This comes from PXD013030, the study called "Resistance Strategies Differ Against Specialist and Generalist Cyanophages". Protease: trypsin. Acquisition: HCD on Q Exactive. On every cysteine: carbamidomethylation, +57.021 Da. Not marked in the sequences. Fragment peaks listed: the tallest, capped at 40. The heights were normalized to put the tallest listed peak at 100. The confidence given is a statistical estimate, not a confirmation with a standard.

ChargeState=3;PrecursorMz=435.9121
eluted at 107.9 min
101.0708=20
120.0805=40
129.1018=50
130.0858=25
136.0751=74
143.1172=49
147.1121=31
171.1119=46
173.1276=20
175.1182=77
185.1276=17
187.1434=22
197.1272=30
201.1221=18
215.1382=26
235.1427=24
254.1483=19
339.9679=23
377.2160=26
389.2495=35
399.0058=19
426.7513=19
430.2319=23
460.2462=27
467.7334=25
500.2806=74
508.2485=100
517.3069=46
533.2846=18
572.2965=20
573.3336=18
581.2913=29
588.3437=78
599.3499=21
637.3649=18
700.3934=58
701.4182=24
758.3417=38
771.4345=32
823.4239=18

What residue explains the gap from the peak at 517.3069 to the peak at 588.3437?
Subtraction gives 71.0368, which matches the residue mass of alanine (A) (71.0371).

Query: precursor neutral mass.
1304.714 Da; that is (m/z − 1.00728) times 3.

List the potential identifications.
* VHDVGPIAQTLR	99%

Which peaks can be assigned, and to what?
mz,ion
101.0708,Q immonium
175.1182,y1
254.1483,int(VGP)
389.2495,y3
430.2319,parent-NH3 3+
500.2806,y4-NH3
508.2485,b5
517.3069,y4
588.3437,y5

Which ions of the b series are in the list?
b5.

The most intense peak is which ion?
The ion b5 accounts for m/z 508.2485: the first 5 residues (VHDVG), charge 1+.